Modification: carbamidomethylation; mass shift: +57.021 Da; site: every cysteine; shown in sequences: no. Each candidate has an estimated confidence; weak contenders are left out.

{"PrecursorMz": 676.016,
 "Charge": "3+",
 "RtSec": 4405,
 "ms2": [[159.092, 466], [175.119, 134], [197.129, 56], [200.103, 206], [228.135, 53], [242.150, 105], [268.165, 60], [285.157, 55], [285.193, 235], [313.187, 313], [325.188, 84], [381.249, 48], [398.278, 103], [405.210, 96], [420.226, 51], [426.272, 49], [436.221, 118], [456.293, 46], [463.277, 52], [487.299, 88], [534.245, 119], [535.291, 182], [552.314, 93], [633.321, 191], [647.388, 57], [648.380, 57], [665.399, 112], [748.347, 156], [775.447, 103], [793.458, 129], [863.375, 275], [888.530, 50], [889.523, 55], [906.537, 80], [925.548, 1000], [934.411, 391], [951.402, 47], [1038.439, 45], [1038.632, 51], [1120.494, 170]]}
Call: QPVQVLQIWADDVETER - high
Molecular formula: C89H140N24O30 | Backbone bonds with an ion: 11 of 16 | Observed mass: 2025.026 Da
Annotation: {"immonium W": 159.09, "y(1)": 175.12, "int. PV": 197.13, "int. VQ": 228.14, "int. LQ": 242.15, "b(3)": 325.19, "y(3)": 405.21, "b(4)-17": 436.22, "b(5)-17": 535.29, "b(5)": 552.31, "y(5)": 633.32, "b(6)-18": 647.39, "b(6)": 665.40, "y(6)": 748.35, "b(7)-18": 775.45, "b(7)": 793.46, "y(7)": 863.38, "b(8)-18": 888.53, "b(8)-17": 889.52, "b(8)": 906.54, "y(8)": 934.41, "y(9)": 1120.49}
Likely co-fragmented peptide: AGALIPLLDLAQR (2+, m/z 675.91): b(3) 200.10, b(4) 313.19, b(5) 426.27, y(4) 487.30, y(8) 925.55, y(9) 1038.63

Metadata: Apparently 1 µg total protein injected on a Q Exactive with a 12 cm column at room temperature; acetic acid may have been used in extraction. The peptides come from proteins digested with trypsin. Fragmentation | HCD.